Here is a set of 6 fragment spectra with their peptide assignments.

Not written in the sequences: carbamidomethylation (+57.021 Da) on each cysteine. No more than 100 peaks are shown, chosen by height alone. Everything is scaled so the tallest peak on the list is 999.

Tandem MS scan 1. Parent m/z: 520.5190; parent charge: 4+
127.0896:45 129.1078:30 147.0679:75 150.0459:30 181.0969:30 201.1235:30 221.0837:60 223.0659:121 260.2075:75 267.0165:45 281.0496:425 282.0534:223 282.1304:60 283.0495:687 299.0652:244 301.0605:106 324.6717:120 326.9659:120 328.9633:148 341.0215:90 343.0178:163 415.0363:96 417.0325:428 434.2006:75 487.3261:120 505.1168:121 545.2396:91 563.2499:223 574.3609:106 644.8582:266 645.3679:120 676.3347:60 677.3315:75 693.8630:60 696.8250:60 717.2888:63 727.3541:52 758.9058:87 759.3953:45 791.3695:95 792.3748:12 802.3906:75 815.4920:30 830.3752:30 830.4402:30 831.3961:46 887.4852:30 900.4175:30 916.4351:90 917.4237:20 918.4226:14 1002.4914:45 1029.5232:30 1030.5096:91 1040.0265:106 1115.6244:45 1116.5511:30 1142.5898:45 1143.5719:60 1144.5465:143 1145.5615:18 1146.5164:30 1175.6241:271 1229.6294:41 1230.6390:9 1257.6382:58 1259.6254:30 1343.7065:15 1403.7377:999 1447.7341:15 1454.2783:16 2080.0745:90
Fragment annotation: 282.13: b5++, 487.33: y4, 545.24: b5-H2O, 563.25: b5, 574.36: y5, 644.86: y11++, 676.33: b6, 693.86: y12-NH3++, 696.83: b12++, 758.91: y13++, 791.37: b7, 792.37: b7 isotope, 830.44: y7-NH3, 887.49: y8-NH3, 1175.62: y10, 1403.74: y12
Top candidate: GKM[Oxidation]ETLDIDRGCLSLNLK
Confidence: 90%
Formula: C86H151N25O30S2 | Explained intensity: 33%

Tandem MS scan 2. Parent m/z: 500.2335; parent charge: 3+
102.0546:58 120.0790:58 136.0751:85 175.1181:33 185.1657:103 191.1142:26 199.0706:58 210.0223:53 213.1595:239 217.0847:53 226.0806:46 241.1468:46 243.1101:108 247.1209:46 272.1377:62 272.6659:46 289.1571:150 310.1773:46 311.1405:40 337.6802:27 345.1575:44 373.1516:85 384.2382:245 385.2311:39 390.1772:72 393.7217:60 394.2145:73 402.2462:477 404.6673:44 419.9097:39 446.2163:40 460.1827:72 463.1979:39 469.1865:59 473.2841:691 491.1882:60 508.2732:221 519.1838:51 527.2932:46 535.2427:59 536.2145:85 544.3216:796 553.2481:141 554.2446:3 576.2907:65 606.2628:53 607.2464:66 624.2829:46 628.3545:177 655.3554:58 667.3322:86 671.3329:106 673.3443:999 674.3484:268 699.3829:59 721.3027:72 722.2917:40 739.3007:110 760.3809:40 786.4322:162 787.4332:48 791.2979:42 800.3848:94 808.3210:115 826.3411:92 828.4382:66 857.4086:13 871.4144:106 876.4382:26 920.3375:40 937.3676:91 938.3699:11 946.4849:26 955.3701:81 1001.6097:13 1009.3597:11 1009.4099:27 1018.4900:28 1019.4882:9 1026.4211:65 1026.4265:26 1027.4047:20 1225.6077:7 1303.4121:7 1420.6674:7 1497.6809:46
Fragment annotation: 102.05: immonium E, 120.08: immonium F, 136.08: immonium Y, 175.12: y1, 226.08: b2-NH3, 243.11: b2, 272.14: y2-NH3, 272.67: y5++, 289.16: y2, 311.14: internal FY, 373.15: b3-NH3, 384.24: y3-H2O, 390.18: b3, 402.25: y3, 473.28: y4, 527.29: y5-NH3, 536.21: b4-NH3, 544.32: y5, 553.25: b4, 606.26: b5-H2O, 607.25: b5-NH3, 624.28: b5, 655.36: y6-H2O, 721.30: b6-H2O, 722.29: b6-NH3, 739.30: b6, 760.38: y7, 808.32: b7-H2O, 826.34: b7, 857.41: y8-H2O, 937.37: b8-H2O, 938.37: b8-H2O isotope, 955.37: b8, 1009.41: b9-NH3, 1026.42: b9
Top candidate: QNFYADSEAAINR
Confidence: 99%
Formula: C64H95N19O23 | Explained intensity: 51%

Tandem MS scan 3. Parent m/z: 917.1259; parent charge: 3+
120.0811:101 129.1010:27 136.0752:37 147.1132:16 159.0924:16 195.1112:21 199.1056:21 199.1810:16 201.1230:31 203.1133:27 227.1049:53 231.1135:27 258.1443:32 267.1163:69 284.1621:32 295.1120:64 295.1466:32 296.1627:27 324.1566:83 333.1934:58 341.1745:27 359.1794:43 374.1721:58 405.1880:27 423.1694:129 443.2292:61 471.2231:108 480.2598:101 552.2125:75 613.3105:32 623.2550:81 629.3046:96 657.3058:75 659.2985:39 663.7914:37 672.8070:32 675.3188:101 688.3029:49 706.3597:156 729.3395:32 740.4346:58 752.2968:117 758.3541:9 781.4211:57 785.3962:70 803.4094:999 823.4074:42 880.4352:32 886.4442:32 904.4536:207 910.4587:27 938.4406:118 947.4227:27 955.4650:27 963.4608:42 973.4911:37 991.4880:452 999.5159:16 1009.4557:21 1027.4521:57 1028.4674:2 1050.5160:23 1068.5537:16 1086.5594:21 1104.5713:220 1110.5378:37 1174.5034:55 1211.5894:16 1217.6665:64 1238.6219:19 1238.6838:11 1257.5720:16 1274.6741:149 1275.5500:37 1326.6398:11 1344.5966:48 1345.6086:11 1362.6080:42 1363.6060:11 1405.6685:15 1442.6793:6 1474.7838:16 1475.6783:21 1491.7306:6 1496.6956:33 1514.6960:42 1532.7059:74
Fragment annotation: 120.08: immonium F, 129.10: y1-H2O, 147.11: y1, 159.09: immonium W, 195.11: internal PP, 199.11: internal TP, 201.12: internal SL, 227.10: internal PE, 231.11: b2-CH4SO, 258.14: internal EK, 267.12: a2, 295.11: b2, 295.15: internal FF, 296.16: internal TPP, 324.16: internal PPE, 333.19: y2, 374.17: internal PEF, 423.17: b3, 471.22: internal PPEF, 480.26: y3, 552.21: b4, 623.26: b5, 657.31: internal PPEFW, 672.81: b11-H2O++, 706.36: y5, 729.34: b12-H2O++, 752.30: b6, 758.35: b13-NH3++, 785.40: y6-H2O, 803.41: y6, 823.41: b14++, 886.44: y7-H2O, 904.45: y7, 963.46: b8-CH4SO, 973.49: y8-H2O, 991.49: y8, 1009.46: b8-H2O, 1027.45: b8, 1086.56: y9-H2O, 1104.57: y9, 1174.50: b9, 1217.67: y10, 1257.57: b10-H2O, 1274.67: y11, 1275.55: b10, 1344.60: b11-H2O, 1345.61: b11-H2O isotope, 1362.61: b11, 1363.61: b11 isotope, 1474.78: y13, 1475.68: b12, 1514.70: b13-H2O, 1532.71: b13
Top candidate: M[Oxidation]FQEAEKFFTSLGLLSTPPEFWK
Confidence: 99%
Formula: C131H189N27O36S | Explained intensity: 79%

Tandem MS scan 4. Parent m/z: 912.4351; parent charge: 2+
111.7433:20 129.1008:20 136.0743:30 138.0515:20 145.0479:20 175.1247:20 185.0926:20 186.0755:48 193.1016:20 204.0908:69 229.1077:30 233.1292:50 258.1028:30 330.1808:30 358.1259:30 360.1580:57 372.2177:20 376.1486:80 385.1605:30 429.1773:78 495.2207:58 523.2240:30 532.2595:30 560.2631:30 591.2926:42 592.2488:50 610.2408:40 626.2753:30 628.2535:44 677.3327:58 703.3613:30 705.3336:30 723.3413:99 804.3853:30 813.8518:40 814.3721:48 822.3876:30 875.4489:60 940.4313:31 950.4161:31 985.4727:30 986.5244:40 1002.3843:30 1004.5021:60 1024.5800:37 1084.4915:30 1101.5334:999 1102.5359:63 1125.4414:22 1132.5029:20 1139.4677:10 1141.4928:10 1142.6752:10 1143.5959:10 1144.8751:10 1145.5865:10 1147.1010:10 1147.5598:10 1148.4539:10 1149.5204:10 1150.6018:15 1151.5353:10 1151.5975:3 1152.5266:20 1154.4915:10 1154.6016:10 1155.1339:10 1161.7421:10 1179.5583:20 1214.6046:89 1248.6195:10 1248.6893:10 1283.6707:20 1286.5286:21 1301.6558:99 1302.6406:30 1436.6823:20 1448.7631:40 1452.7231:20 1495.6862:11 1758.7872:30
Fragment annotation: 136.07: immonium Y, 233.13: a2, 360.16: internal PDF, 376.15: b3, 523.22: b4, 592.25: b5-H2O, 610.24: b5, 703.36: y6, 705.33: b6-H2O, 723.34: b6, 822.39: y15-NH3++, 875.45: y8, 1004.50: y9, 1084.49: y10-NH3, 1101.53: y10, 1102.54: y10 isotope, 1214.60: y11, 1283.67: y12-H2O, 1301.66: y12
Top candidate: YPDFSIPEATCPTLGR
Confidence: 90%
Formula: C81H122N20O26S | Explained intensity: 56%

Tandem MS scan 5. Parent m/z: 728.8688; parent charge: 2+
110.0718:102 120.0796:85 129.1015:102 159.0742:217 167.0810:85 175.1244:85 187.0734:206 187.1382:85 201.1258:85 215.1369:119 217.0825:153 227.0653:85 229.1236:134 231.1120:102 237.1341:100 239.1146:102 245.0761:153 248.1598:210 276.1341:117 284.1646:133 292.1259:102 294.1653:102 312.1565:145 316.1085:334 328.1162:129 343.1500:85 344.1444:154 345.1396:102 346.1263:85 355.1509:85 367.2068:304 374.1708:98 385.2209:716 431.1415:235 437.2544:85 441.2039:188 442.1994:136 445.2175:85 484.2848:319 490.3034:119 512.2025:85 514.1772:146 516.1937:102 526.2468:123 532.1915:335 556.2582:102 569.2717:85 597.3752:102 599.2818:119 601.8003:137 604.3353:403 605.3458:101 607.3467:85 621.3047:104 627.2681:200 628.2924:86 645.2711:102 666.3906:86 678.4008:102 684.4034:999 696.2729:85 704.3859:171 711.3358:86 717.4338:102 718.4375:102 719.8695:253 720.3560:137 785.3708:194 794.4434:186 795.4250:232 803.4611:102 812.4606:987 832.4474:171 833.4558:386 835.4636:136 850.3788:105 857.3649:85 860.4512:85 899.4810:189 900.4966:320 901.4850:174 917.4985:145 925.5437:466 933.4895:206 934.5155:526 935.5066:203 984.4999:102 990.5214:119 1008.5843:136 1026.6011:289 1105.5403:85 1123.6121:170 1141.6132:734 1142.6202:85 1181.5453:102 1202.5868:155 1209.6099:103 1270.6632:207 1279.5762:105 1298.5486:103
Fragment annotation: 110.07: immonium H, 129.10: y1-H2O, 159.07: a2, 187.07: b2, 215.14: internal TL, 217.08: internal DT, 227.07: internal ED-H2O, 237.13: internal VH, 239.11: internal HT, 245.08: internal ED, 248.16: y2, 316.11: b3, 328.12: internal EDT-H2O, 346.13: internal EDT, 367.21: y3-H2O, 385.22: y3, 431.14: b4, 484.28: y4, 514.18: b5-H2O, 532.19: b5, 597.38: y5, 627.27: b6-H2O, 645.27: b6, 666.39: y6-H2O, 684.40: y6, 719.87: precursor-H2O++, 720.36: precursor-NH3++, 794.44: y7-H2O, 795.43: y7-NH3, 812.46: y7, 925.54: y8, 1008.58: y9-H2O, 1026.60: y9, 1123.61: y10-H2O, 1141.61: y10, 1142.62: y10 isotope, 1270.66: y11
Top candidate: DAEDTLQSLVHTK
Confidence: 99%
Formula: C61H101N17O24 | Explained intensity: 53%

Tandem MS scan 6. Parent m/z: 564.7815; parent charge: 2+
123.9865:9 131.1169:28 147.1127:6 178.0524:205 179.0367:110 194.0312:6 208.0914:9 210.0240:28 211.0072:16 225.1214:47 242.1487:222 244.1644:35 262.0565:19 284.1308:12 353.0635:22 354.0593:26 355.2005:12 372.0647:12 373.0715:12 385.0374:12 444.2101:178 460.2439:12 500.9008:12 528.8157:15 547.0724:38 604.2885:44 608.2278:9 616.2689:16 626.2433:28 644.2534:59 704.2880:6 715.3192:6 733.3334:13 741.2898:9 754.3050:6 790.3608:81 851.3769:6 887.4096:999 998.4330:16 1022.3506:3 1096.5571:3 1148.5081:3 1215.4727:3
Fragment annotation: 147.11: y1, 225.12: b2-NH3, 242.15: b2, 244.16: y2, 355.20: y3-H2O, 444.21: y9++, 460.24: y4, 604.29: y6, 715.32: y7-H2O, 733.33: y7, 790.36: y8, 887.41: y9, 998.43: y10-NH3
Top candidate: LQPGEGSSEPK
Confidence: 99%
Formula: C47H77N13O19 | Explained intensity: 69%

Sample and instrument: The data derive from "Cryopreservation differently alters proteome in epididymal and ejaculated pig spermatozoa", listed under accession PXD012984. Organism(s): Sus scrofa domesticus. The study compares the proteome of fresh and frozen-thawed boar spermatozoa taken from the cauda epididymis and from the ejaculate of the same boars, which differ in how well they survive freezing. Four sperm sources (fresh and frozen-thawed, epididymal and ejaculated) were quantified by SWATH with three technical replicates each. Sperm pellets extracted in urea/thiourea/CHAPS buffer, cleaned by 1D SDS-PAGE, in-gel trypsin digestion; nanoLC C18 180 min gradient on TripleTOF 5600, data-dependent acquisition for the spectral library and SWATH for quantification. Experimental condition: material: spermatozoa. The digest was prepared with trypsin. Data were collected on TripleTOF 5600.